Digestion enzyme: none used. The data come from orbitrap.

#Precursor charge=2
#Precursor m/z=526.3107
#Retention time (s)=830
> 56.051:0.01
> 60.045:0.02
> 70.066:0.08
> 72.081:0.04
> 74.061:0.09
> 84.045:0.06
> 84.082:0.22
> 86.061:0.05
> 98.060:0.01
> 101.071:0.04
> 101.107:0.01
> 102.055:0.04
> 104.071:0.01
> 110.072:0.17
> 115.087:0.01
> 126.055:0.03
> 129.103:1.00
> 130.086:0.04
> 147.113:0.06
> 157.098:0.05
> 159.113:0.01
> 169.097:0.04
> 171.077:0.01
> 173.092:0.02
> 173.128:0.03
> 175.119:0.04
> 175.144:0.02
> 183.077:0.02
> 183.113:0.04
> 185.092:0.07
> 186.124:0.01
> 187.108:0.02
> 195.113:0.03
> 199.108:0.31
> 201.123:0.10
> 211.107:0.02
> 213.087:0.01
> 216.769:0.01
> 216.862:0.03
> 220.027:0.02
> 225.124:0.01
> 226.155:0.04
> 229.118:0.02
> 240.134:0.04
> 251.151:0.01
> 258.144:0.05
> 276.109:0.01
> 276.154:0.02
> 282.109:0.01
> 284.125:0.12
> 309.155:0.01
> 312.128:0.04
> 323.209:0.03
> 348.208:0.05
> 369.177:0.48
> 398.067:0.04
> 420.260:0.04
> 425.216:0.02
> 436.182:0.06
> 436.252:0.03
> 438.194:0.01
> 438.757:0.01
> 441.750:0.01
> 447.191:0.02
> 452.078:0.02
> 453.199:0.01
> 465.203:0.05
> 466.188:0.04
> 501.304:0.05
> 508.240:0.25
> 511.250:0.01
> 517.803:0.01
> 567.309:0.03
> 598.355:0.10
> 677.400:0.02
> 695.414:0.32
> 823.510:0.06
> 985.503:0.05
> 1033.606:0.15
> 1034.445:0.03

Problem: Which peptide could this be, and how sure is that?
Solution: EVKPPPKEK
Reliability: 99%

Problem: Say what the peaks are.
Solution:
70.066 → immonium P
72.081 → immonium V
84.045 → immonium E-H2O
84.082 → immonium K-NH3
101.107 → immonium K
102.055 → a1
129.103 → y1-H2O
130.086 → y1-NH3
147.113 → y1
201.123 → a2
211.107 → b2-H2O
229.118 → b2
251.151 → y4^2
258.144 → y2-H2O
276.154 → y2
323.209 → int. KPP
348.208 → y6^2
420.260 → int. KPPP
436.252 → b4-H2O
501.304 → y4
517.803 → prec-NH3^2
598.355 → y5
677.400 → y6-H2O
695.414 → y6
823.510 → y7

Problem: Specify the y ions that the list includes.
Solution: y1, y2, y4, y5, y6 and y7.

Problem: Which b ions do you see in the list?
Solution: b2.